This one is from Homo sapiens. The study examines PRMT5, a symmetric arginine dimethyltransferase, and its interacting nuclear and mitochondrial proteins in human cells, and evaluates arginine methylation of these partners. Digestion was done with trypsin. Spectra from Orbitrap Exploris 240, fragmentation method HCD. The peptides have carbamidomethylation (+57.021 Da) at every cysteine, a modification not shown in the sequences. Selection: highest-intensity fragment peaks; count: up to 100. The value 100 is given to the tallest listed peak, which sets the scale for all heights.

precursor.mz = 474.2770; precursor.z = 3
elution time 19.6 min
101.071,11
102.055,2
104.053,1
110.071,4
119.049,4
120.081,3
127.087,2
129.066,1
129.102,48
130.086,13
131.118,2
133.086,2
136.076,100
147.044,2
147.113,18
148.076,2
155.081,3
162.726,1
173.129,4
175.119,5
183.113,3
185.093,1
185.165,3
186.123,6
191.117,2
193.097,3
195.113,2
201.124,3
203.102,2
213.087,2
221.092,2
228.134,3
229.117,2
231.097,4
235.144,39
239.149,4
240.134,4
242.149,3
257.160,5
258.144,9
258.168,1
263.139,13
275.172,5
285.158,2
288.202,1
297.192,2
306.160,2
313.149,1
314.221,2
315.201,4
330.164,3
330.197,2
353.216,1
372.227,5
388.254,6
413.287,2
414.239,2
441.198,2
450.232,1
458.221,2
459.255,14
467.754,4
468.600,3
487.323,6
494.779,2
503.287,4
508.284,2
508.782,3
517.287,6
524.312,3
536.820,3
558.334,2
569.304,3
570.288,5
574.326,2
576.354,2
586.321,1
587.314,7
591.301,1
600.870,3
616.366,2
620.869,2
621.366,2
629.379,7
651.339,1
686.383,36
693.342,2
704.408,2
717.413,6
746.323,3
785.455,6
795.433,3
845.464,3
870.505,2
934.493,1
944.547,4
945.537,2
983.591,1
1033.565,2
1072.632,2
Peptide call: YGKKVQTEVLQK
Estimated probability: 99%
Could also be: n/a
Molecular formula: C64H109N17O19
Calculated monoisotopic mass: 1419.8086 Da
Mass error: +0.4 ppm
Cleavages seen: 11 of 11
Protein match: Probable rRNA-processing protein EBP2 (EBNA1BP2, Q99848)
Protein positions: 176-187
Measured neutral mass: 1419.809 Da
Residues the ladder does not order: none
Fragment ions: 147.113 [y1], 275.172 [y2], 388.254 [y3], 487.323 [y4], 616.366 [y5], 717.413 [y6], 845.464 [y7], 944.547 [y8], 1072.632 [y9], 536.820 [y9^2], 600.870 [y10^2], 629.379 [y11^2], 221.092 [b2], 239.149 [b4^2], 576.354 [b5], 704.408 [b6], 934.493 [b8], 467.754 [b8^2], 1033.565 [b9], 517.287 [b9^2], 129.102 [y1-H2O], 130.086 [y1-NH3], 257.160 [y2-H2O], 258.144 [y2-NH3], 414.239 [y7-H2O^2], 620.869 [y11-NH3^2], 558.334 [b5-H2O], 508.284 [b9-H2O^2], 193.097 [a2], 468.600 [p-NH3^3], 186.123 [GK internal], 201.124 [EV-CO internal], 203.102 [TE-CO internal], 213.087 [TE-H2O internal], 228.134 [VQ internal], 229.117 [EV internal], 231.097 [TE internal], 242.149 [LQ internal], 330.164 [TEV internal], 413.287 [GKKV internal], 458.221 [VQTE internal], 101.071 [immonium Q], 102.055 [immonium E], 136.076 [immonium Y], 621.366 [y11-NH3^2+i]